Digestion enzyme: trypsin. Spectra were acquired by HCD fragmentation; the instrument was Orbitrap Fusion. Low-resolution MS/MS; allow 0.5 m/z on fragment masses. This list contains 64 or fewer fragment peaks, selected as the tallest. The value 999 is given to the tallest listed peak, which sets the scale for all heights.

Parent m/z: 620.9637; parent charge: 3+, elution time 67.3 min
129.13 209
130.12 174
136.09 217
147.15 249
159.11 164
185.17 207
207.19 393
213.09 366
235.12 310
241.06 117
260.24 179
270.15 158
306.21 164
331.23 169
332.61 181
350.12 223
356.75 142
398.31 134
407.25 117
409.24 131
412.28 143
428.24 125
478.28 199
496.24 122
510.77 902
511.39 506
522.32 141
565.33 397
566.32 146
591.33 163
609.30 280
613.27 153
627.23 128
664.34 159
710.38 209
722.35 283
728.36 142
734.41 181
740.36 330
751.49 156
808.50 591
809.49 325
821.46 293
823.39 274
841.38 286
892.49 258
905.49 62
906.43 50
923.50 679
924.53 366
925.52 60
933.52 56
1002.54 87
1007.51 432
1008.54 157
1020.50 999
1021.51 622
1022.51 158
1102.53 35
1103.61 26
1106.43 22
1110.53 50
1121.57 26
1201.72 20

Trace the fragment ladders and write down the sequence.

The neutral mass is 1859.869 Da for the 3+ precursor at m/z 620.9637.

In the y series, reading runs from the C-terminus and begins at water plus a proton (19.018):
y1 147.15: +128.13 = K/Q
y2 260.24: +113.09 = L/I
y3 331.23: +70.99 = A
y4 478.28: +147.05 = F
y5 565.33: +87.05 = S
y6 751.49: +186.16 = W
y7 808.50: +57.01 = G
y8 923.50: +115.00 = D
y9 1020.50: +97.00 = P
y10 1121.57: +101.07 = T
MH+ minus the last y ion: 739.31 = a gap that this step does not resolve

b series from the N-terminal end, starting value H+ (1.007):
b? 522.32: +521.31 = a gap that this step does not resolve
b? 609.30: +86.98 = S
b? 740.36: +131.06 = M
b? 841.38: +101.02 = T
b? 1110.53: +269.15 = a gap (could be L/I + R, in either order)

Reading, N- to C-terminus: (521.31 Da)SMTPDGWSFAL(K/Q) (unresolved stretches are given as masses). L is written for L/I.

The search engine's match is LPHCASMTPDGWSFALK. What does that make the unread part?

Gap 521.31 -> LPHCA (521.242)
The whole peptide comes to 1859.870 Da, against 1859.869 measured.

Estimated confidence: 99%
Assigned peaks: y1 (147.15), y2 (260.24), y3 (331.23), y4 (478.28), y5 (565.33), y6 (751.49), y7 (808.50), y8 (923.50), y9 (1020.50), y9++ (510.77), y10 (1121.57), y11++ (627.23), b5 (522.32), b6 (609.30), b7 (740.36), b8 (841.38), b11 (1110.53), y1-H2O (129.13), y6-NH3 (734.41), y8-H2O (905.49), y9-H2O (1002.54), b6-H2O (591.33), b7-H2O (722.35), b8-H2O (823.39), b8-H2O++ (412.28), imm. W (159.11), y5 isotope (566.32), y7 isotope (809.49), y8 isotope (924.53), y9 isotope (1021.51)